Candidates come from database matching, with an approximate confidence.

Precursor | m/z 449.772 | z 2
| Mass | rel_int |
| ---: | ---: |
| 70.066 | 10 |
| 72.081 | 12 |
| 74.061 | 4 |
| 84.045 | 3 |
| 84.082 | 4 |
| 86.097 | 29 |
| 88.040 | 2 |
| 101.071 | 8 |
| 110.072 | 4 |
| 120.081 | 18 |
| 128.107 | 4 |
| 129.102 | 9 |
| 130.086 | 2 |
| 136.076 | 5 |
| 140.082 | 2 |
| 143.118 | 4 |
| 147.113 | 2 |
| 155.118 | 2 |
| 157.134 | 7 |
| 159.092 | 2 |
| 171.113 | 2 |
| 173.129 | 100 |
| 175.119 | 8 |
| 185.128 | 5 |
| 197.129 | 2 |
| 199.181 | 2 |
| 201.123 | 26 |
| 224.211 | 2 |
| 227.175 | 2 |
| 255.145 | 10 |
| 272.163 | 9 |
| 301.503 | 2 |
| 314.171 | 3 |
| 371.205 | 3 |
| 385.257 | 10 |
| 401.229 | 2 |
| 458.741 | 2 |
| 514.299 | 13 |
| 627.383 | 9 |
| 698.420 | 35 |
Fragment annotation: 173.129 -> a2 | 698.420 -> y6 | 86.097 -> imm. L/I | 201.123 -> b2 | 514.299 -> y4 | 72.081 -> imm. V | 385.257 -> y3 | 255.145 -> y2-NH3 | 70.066 -> imm. P | 272.163 -> b3 | 175.119 -> y1 | 157.134 -> int. AL-CO | 185.128 -> int. AL | 74.061 -> a1 | 143.118 -> int. VA-CO | 314.171 -> int. ALE | 84.045 -> imm. E-H2O | 171.113 -> int. VA
Suggested sequence: TVALELPR 99%
Intensity explained: 77%
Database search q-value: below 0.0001

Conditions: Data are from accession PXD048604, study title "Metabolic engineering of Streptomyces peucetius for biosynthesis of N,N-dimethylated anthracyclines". Material from Streptomyces peucetius subsp. caesius was analysed. Cleaved with trypsin. Fragmentation was carried out by HCD, with Q Exactive HF as the instrument.